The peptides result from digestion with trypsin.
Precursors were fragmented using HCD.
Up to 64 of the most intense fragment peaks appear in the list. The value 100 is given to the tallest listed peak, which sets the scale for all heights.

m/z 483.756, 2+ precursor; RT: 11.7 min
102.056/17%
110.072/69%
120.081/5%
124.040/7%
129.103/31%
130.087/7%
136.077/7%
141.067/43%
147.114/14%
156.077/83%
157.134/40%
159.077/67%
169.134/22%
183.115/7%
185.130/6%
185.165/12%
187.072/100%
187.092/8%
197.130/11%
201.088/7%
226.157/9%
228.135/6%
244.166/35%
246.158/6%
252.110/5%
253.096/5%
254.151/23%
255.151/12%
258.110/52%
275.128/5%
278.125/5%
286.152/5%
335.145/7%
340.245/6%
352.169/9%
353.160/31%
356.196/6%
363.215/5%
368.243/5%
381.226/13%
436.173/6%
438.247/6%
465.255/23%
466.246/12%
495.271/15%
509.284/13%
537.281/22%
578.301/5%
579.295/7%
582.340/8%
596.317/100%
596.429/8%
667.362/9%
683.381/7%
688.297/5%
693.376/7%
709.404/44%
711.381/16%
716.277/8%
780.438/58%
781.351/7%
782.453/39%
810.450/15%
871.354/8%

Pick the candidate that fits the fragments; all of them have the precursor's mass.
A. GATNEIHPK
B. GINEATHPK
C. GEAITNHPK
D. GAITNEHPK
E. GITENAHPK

Answer: C
Number of matched b and y ions: 3 for A, 3 for B, 9 for C, 3 for D and 3 for E.

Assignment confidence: 99%
Peaks accounted for: 147.11 y1 | 244.17 y2 | 381.23 y3 | 495.27 y4 | 596.32 y5 | 709.40 y6 | 780.44 y7 | 187.07 b2 | 258.11 b3 | 129.10 y1-H2O | 130.09 y1-NH3 | 226.16 y2-H2O | 363.22 y3-H2O | 578.30 y5-H2O | 579.30 y5-NH3 | 159.08 a2 | 157.13 AI-CO internal | 185.13 AI internal | 201.09 EA internal | 252.11 NH internal | 335.15 TNH-H2O internal | 353.16 TNH internal | 466.25 ITNH internal | 102.06 Imm-E | 110.07 Imm-H